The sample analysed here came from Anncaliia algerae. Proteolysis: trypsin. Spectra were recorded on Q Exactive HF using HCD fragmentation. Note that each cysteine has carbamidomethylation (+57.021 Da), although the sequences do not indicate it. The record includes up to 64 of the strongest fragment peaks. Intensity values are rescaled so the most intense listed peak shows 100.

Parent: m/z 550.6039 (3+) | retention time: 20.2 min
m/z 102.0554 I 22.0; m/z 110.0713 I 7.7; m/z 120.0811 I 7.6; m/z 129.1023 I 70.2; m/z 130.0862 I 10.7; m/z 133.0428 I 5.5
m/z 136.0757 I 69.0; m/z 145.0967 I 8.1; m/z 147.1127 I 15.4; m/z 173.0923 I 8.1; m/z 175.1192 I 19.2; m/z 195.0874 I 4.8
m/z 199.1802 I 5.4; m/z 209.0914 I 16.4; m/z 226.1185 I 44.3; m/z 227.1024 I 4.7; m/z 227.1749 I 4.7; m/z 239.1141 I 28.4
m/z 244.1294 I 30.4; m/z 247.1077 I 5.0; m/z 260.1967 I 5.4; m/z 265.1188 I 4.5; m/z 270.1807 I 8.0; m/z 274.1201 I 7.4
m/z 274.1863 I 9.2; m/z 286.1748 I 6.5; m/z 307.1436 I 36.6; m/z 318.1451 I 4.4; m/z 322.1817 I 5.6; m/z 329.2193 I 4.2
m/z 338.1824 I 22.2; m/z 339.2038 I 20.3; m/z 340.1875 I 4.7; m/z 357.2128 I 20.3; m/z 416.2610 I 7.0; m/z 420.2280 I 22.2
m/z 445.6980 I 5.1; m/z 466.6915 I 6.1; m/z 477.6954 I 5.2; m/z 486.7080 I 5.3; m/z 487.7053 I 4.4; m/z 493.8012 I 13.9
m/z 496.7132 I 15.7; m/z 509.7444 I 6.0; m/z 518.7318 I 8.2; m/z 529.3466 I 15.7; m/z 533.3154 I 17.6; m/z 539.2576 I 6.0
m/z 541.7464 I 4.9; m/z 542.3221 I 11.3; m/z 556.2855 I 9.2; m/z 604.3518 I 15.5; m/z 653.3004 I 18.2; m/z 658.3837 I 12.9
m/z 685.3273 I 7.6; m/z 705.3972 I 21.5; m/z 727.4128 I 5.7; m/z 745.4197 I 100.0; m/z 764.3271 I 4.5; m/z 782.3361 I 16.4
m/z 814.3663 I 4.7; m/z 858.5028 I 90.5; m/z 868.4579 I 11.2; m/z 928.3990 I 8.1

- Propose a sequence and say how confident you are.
    THVSNNEYTALLCK | 99%

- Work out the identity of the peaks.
  * 102.0554 = immonium E
* 110.0713 = immonium H
* 129.1023 = y1-H2O
* 130.0862 = y1-NH3
* 133.0428 = immonium C(cam)
* 136.0757 = immonium Y
* 147.1127 = y1
* 239.1141 = b2
* 286.1748 = int(TAL)
* 307.1436 = y2
* 318.1451 = b6-H2O²⁺
* 338.1824 = b3
* 420.2280 = y3
* 533.3154 = y4
* 539.2576 = b5
* 604.3518 = y5
* 653.3004 = b6
* 705.3972 = y6
* 764.3271 = b7-H2O
* 782.3361 = b7
* 868.4579 = y7